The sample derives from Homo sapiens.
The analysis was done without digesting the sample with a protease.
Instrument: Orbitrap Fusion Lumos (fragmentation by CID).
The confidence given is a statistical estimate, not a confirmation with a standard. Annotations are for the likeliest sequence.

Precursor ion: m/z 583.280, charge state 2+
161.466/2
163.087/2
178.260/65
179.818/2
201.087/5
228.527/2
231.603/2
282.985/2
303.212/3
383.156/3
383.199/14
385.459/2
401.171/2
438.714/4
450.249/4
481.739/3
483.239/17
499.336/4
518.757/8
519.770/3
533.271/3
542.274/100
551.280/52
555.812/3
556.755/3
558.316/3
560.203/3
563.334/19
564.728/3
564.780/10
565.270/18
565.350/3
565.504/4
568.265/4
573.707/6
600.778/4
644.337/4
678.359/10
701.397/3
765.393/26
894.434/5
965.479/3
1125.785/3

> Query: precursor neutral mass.
Subtract 1.00728 from the m/z and multiply the result by 2: 1164.545 Da.

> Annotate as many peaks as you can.
y2 +KR (303.212) | y3 +M[+15.9949] (450.249) | y4 +I (563.334) | y5 +D (678.359) | y6 +S (765.393) | y6(2+) (383.199) | y7 +E (894.434) | y8 +A (965.479) | y8(2+) (483.239) | y9(2+) +A (518.757) | b2 +EA (201.087) | y4-CH4SO (499.336) | y6-CH4SO (701.397) | y7-H2O(2+) (438.714) | b4-H2O (383.156) | precursor-CH4SO(2+) (551.280)

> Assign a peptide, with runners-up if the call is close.
* EAAESDIM[+15.9949]KR, 0.99

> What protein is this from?
Sodium/potassium-transporting ATPase subunit alpha-2 (ATP1A2, P50993), residues 822 to 831; the same sequence is also encoded elsewhere (other genes: 1).

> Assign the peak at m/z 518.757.
m/z 518.757 is y9(2+): the last 9 residues (AAESDIMKR), charge 2+.